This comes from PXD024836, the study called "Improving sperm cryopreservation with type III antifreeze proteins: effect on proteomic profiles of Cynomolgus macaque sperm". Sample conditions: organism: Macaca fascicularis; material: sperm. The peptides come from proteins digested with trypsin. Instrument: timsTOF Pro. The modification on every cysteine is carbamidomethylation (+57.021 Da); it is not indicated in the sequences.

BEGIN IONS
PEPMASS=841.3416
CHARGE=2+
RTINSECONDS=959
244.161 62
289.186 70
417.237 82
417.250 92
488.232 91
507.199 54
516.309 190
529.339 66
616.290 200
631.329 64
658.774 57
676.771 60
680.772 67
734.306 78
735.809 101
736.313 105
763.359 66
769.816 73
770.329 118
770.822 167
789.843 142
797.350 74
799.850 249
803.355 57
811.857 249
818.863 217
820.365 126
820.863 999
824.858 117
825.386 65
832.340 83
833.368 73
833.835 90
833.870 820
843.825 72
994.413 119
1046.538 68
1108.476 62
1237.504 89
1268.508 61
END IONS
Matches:
#1 ISEDENCAFQEDPK	90%
Calculated mass: 1680.6937 Da
Cleavages seen: 8 of 13
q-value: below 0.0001
Annotated peaks:
- y5+, 616.290
- y8+, 994.413
- y4+, 488.232
- y10+, 1237.504
- p-H2O++, 832.340
- y6+, 763.359
- y2+, 244.161
- y9+, 1108.476
- y11++, 676.771